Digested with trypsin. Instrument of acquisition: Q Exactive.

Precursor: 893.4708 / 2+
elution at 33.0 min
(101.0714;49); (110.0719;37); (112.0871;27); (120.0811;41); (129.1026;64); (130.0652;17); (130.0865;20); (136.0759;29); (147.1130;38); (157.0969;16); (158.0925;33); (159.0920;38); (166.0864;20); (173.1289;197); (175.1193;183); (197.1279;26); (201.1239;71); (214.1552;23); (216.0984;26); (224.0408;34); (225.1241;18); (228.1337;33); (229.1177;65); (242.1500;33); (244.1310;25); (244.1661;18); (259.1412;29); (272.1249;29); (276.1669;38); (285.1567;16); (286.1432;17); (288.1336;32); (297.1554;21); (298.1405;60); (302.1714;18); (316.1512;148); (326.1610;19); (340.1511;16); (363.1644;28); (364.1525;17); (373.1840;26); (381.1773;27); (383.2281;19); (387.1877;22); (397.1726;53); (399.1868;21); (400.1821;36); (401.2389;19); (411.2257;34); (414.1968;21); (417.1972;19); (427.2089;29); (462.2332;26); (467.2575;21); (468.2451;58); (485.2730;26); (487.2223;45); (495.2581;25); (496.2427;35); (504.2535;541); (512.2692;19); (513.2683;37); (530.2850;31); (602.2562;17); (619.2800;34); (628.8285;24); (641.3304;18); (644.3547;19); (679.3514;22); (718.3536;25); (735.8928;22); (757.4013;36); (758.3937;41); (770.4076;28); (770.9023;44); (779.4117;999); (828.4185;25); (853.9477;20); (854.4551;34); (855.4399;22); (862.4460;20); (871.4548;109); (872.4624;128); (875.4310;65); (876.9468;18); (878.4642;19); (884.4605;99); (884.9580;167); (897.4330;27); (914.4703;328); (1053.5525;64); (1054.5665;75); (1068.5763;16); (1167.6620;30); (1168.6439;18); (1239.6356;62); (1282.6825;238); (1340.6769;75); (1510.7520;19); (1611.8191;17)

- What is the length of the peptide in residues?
  The peptide is 15 residues long.

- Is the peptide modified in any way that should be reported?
  No, nothing to report.

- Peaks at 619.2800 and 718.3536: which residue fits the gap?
  A residue mass of 99.0684, that of valine (V), matches the observed gap of 99.0736.

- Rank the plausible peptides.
  LDSITWRPVVDNNTR (near certain)

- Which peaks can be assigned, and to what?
  112.0871 (R-NH3 immonium); 158.0925 (y1-NH3); 159.0920 (W immonium); 175.1193 (y1); 197.1279 (int(PV)); 201.1239 (a2); 216.0984 (int(NT)); 229.1177 (b2); 259.1412 (y2-NH3); 276.1669 (y2); 288.1336 (int(TW)); 298.1405 (b3-H2O); 302.1714 (int(SIT)); 316.1512 (b3); 373.1840 (y3-NH3); 411.2257 (b4-H2O); 417.1972 (int(DSIT)); 487.2223 (y4-NH3); 504.2535 (y4); 512.2692 (b5-H2O); 530.2850 (b5); 602.2562 (y5-NH3); 619.2800 (y5); 628.8285 (y10^2); 679.3514 (y11^2); 718.3536 (y6); 735.8928 (y12^2); 770.4076 (y13-H2O^2); 770.9023 (y13-NH3^2); 779.4117 (y13^2); 828.4185 (y14-NH3^2); 854.4551 (b7-H2O); 855.4399 (b7-NH3); 872.4624 (b7); 884.4605 (prec-H2O^2); 884.9580 (prec-NH3^2); 914.4703 (y8); 1053.5525 (y9-NH3); 1068.5763 (b9); 1167.6620 (b10); 1239.6356 (y10-NH3); 1282.6825 (b11); 1340.6769 (y11-NH3); 1510.7520 (b13); 1611.8191 (b14)

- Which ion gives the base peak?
  m/z 779.4117 represents y13^2, namely the last 13 residues (SITWRPVVDNNTR), charge 2+.

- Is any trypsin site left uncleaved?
  There are none.